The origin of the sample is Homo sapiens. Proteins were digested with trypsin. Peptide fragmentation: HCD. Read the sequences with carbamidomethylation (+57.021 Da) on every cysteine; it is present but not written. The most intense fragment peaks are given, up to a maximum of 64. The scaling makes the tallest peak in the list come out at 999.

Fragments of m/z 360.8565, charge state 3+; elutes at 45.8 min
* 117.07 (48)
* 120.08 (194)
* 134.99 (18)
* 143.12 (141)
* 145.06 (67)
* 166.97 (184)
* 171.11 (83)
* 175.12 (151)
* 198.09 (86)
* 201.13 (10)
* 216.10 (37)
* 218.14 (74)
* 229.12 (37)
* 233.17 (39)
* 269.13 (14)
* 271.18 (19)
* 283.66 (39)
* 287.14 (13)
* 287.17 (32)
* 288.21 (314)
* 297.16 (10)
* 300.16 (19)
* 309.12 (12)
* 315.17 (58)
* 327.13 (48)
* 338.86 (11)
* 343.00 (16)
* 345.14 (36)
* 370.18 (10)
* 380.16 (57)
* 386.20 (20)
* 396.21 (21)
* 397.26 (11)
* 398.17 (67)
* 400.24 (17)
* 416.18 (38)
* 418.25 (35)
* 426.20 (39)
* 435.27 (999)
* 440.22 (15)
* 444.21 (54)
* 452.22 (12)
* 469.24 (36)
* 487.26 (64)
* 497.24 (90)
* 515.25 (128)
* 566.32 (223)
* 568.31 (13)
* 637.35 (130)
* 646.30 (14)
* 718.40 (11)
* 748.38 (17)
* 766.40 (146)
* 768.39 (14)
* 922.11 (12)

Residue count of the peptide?
The peptide has 10 residues.

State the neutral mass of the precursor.
From (m/z − 1.00728) × 3 we get 1079.548 Da.

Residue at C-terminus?
R, that is, arginine.

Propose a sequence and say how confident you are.
  GSAVEAMFLR (prob. 99%)

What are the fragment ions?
[(117.07, "a2"), (120.08, "imm F"), (143.12, "int AV-CO"), (145.06, "b2"), (171.11, "int AV"), (175.12, "y1"), (198.09, "b3-H2O"), (201.13, "int VE-CO"), (216.10, "b3"), (218.14, "y3 2+"), (229.12, "int VE"), (271.18, "y2-NH3"), (283.66, "y4 2+"), (287.17, "a4"), (288.21, "y2"), (297.16, "b4-H2O"), (300.16, "int AVE"), (315.17, "b4"), (418.25, "y3-NH3"), (426.20, "b5-H2O"), (435.27, "y3"), (444.21, "b5"), (487.26, "a6"), (497.24, "b6-H2O"), (515.25, "b6"), (566.32, "y4"), (637.35, "y5"), (646.30, "b7"), (748.38, "y6-H2O"), (766.40, "y6")]

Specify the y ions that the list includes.
y1, y2, y3, y4, y5 and y6.

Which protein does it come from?
Bile acid receptor (NR1H4, Q96RI1), residues 336 to 345.